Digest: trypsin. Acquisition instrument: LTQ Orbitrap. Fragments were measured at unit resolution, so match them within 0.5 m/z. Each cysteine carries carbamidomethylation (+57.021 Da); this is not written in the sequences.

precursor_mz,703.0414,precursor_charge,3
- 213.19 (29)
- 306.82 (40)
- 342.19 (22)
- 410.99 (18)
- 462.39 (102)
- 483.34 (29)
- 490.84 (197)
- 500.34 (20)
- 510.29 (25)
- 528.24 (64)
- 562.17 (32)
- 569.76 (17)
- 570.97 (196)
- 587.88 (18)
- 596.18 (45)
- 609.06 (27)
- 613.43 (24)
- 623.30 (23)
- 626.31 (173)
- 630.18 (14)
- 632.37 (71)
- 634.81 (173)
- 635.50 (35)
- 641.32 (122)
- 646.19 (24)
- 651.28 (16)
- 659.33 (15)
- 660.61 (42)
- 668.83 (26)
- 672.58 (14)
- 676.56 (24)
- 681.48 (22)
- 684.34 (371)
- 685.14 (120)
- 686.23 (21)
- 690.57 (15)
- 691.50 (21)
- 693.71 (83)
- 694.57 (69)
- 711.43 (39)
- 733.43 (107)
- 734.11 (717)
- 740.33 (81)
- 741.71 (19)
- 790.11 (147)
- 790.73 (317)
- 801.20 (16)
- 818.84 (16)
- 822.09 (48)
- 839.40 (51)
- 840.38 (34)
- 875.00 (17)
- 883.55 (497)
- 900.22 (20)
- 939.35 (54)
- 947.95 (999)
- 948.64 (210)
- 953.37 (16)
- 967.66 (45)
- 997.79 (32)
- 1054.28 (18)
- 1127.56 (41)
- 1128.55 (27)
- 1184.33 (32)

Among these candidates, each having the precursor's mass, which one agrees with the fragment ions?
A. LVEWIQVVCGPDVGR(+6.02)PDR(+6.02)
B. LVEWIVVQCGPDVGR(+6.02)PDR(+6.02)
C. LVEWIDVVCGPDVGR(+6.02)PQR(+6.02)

Option B.

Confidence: 0.99
Interpreted peaks: 947.95: y16^2+; 734.11: y13^2+; 883.55: y15^2+; 684.34: y12^2+; 790.73: y14^2+; 490.84: y9^2+; 570.97: y10^2+; 634.81: y11^2+; 641.32: b5 or b11^2+; 462.39: y8^2+; 740.33: b6; 528.24: b4; 839.40: b7; 967.66: b8; 1127.56: b9; 306.82: y5^2+; 711.43: y6; 840.38: b7 iso1; 997.79: y17^2+; 213.19: b2; 1128.55: b9 iso1; 510.29: b4-H2O; 623.30: b5-H2O; 342.19: b3